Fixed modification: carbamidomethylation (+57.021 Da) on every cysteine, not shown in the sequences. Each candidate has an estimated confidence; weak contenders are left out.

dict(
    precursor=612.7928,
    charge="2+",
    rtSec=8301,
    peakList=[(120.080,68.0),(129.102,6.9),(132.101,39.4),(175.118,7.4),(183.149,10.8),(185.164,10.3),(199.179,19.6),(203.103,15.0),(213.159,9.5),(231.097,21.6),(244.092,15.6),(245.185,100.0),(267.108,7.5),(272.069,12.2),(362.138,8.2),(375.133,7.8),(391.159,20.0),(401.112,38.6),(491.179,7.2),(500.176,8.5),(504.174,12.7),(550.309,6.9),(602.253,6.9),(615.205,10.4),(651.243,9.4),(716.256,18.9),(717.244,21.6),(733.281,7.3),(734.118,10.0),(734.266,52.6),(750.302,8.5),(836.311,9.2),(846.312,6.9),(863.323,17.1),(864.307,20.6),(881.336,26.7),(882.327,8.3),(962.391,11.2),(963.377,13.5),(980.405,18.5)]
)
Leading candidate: TEMENEFVLI - 0.99
Precursor error: -2.7 ppm
Backbone bonds with an ion: 7 of 9
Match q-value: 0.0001
From protein: Keratin, type II cytoskeletal 8 (KRT8, P05787)
Protein positions: 187-196
Organism: Homo sapiens
Precursor neutral mass: 1223.571 Da
Stretches of unproven order: T1-E2, N5-E6
Peak annotations: [(132.101, "y1 +I"), (245.185, "y2 +L"), (231.097, "b2 +TE"), (362.138, "b3 +M"), (491.179, "b4 +E"), (734.266, "b6 +NE"), (881.336, "b7 +F"), (980.405, "b8 +V"), (716.256, "b6-H2O"), (717.244, "b6-NH3"), (863.323, "b7-H2O"), (864.307, "b7-NH3"), (962.391, "b8-H2O"), (963.377, "b8-NH3"), (203.103, "a2"), (185.164, "internal VL-CO"), (213.159, "internal VL"), (244.092, "internal EN"), (375.133, "internal MEN"), (391.159, "internal NEF"), (504.174, "internal EMEN"), (120.080, "imm F")]

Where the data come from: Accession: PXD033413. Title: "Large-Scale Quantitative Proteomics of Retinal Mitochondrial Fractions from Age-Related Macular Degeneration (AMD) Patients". Biological source: Homo sapiens. Sample conditions: material: retinal pigment epithelium, organelle-enriched fraction; clinical group: early AMD (Minnesota Grading System stage 2). enzyme=trypsin. Data were collected on Orbitrap Fusion Lumos.